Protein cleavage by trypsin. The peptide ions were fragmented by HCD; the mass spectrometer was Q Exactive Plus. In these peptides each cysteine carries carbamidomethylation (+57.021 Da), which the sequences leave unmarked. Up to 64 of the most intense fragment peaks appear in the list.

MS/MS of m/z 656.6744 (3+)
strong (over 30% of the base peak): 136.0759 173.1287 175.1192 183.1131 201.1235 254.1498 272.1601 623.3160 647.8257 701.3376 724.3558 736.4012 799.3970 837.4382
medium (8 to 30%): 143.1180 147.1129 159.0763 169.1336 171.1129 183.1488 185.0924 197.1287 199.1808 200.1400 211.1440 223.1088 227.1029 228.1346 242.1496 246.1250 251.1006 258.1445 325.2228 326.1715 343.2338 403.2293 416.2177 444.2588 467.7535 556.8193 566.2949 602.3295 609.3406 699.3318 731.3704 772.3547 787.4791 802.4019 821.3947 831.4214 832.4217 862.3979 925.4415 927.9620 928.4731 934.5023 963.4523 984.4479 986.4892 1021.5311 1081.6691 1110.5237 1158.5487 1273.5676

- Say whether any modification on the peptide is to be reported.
  No, there is none to report.

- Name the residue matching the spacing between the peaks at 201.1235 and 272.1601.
  Observed difference: 71.0366. Matching residue: alanine (A). Residue mass: 71.0371.

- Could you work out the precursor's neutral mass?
  The neutral mass is 1967.001 Da, from (m/z − 1.00728) × 3.

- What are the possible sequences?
    ISAVPVKDGDSYIGYIDR | secure

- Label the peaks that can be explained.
    175.12 y1 +R
  403.23 y3 +ID
  566.29 y4 +Y
  623.32 y5 +G
  736.40 y6 +I
  986.49 y8 +SY
  1158.55 y10 +GD
  1273.57 y11 +D
  701.34 y12++ +K
  799.40 y14++ +PV
  927.96 y17++ +SAV
  201.12 b2 +IS
  272.16 b3 +A
  183.11 b2-H2O
  254.15 b3-H2O
  831.42 b16-NH3++
  173.13 a2
  143.12 int AV-CO
  159.08 int SA
  169.13 int VP-CO
  171.11 int AV
  197.13 int VP
  223.11 int SY-CO
  251.10 int SY
  258.14 int SAV
  325.22 int PVK
  136.08 immonium Y

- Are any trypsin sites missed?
  1 found, after K7.

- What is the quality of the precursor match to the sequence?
  Compared with the calculated m/z (656.6739), the error amounts to +0.7 ppm.

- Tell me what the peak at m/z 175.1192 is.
  It is y1 at m/z 175.1192: the last residue (R), charge 1+.

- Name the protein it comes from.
  Uncharacterized protein (GL50803_008692, A8BWP4, Giardia intestinalis), residues 45 to 62.